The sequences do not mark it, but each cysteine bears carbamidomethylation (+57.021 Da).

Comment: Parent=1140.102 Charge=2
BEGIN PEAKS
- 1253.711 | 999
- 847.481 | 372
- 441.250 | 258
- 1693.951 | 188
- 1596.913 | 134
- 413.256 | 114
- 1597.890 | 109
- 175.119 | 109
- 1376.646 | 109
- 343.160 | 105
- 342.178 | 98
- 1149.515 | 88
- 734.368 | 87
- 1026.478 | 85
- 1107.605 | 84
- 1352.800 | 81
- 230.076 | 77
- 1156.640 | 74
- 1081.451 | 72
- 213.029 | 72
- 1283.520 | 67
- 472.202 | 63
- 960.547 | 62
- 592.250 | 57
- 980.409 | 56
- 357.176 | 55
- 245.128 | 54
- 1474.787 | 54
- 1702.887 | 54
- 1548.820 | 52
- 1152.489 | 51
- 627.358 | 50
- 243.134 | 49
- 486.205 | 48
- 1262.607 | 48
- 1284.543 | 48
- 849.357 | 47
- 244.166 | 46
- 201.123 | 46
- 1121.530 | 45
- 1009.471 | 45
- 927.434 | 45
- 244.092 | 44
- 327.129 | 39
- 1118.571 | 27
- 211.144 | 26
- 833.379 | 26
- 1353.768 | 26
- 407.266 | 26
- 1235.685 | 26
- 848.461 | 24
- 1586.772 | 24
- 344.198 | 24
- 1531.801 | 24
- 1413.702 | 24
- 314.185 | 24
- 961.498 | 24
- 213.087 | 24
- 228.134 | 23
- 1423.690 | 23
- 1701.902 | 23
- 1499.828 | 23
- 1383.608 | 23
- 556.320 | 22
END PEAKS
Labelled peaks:
ion	m/z
y12	1253.711
y16^2	847.481
int PPFV	441.250
y16	1693.951
y15	1596.913
b3	343.160
int PPF	342.178
y7	734.368
b9	1026.478
y13	1352.800
b2	230.076
y11	1156.640
b4	472.202
y9	960.547
int LEN	357.176
int PF	245.128
y12^2	627.358
int LE	243.134
int SL	201.123
b9-17	1009.471
b8	927.434
int EN	244.092
int PPVI	407.266
y12-18	1235.685
int PFV	344.198
y14	1499.828
Top hit: NDLENPPFVPPVILGQSLSDK (prob. 0.99)
Modifications: none; Theoretical neutral mass: 2278.1845 Da; Protein match: P-type domain-containing protein (DPMN_025947, A0A9D4LRZ4); Organism: Dreissena polymorpha; Precursor neutral mass: 2278.189 Da

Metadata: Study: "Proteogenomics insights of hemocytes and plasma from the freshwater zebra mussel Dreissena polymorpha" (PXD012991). The sample was prepared from Dreissena polymorpha. The digestion used trypsin. The experiment used Q Exactive as its mass spectrometer.